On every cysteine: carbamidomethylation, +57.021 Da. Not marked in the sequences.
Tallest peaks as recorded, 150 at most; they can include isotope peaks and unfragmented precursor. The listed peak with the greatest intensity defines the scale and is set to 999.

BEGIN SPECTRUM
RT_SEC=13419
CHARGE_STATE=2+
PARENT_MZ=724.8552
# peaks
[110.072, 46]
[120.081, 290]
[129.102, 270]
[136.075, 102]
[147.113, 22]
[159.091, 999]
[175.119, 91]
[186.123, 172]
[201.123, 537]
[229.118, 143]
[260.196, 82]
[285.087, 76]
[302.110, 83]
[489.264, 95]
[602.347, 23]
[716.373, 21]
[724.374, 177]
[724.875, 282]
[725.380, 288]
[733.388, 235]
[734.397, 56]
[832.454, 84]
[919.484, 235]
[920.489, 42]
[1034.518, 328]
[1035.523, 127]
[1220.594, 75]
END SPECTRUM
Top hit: DLWDSVMINDLK
Confidence: 99%
Theoretical neutral mass: 1447.7017 Da; Error: -4.0 ppm; Matched intensity: 69%; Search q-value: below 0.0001; Observed mass: 1447.696 Da
Peak annotations: 129.102 y_1-H2O | 147.113 y_1 | 159.091 imm. W | 201.123 a_2 | 229.118 b_2 | 260.196 y_2 | 302.110 internal WD | 489.264 y_4 | 602.347 y_5 | 716.373 y_6-NH3 | 733.388 y_6 | 734.397 y_6 isotope | 832.454 y_7 | 919.484 y_8 | 920.489 y_8 isotope | 1034.518 y_9 | 1035.523 y_9 isotope | 1220.594 y_10

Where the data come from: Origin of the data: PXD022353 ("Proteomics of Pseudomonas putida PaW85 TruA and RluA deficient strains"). The sample under study is from Pseudomonas putida KT2440. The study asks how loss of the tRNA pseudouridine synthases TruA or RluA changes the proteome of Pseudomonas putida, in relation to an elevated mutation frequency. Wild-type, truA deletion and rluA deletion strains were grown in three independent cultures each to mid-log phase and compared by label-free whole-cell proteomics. Peptides were generated by digestion with trypsin. Spectra were acquired on LTQ Orbitrap XL.